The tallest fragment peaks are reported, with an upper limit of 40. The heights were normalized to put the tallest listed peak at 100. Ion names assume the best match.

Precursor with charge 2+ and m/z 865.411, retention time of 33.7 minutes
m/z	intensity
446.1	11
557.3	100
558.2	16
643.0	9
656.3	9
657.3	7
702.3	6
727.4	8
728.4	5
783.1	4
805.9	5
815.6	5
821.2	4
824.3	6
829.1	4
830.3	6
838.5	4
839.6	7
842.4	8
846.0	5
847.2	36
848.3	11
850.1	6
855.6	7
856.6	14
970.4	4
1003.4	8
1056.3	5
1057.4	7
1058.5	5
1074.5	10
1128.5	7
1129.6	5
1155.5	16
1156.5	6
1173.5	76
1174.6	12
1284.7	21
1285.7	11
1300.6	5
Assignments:
y6: 557.3
y6 iso1: 558.2
y7: 656.3
y8: 727.4
y10-NH3: 838.5
prec-H2O++: 856.6
y11: 970.4
b12: 1003.4
b13: 1074.5
y13: 1128.5
y13 iso1: 1129.6
b14-H2O: 1155.5
b14-H2O iso1: 1156.5
b14: 1173.5
b14 iso1: 1174.6
y15: 1300.6
Suggested sequence: VMGAAGDASDGAAVPANAGK
Estimated probability: 0.90
Not ruled out: none in contention
Modified residues: none
Theoretical neutral mass: 1728.8101 Da
Intensity explained: 60%
Bond coverage: 6 of 19
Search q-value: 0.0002
Measured neutral mass: 1728.807 Da
Residues whose order the peaks leave open: V1-A5, G6-D7, A8-S9, D10-A12, P15-K20

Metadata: The protease here was trypsin. Fragmentation technique: CID. Fragment masses are of low resolution, good to about 0.5 m/z.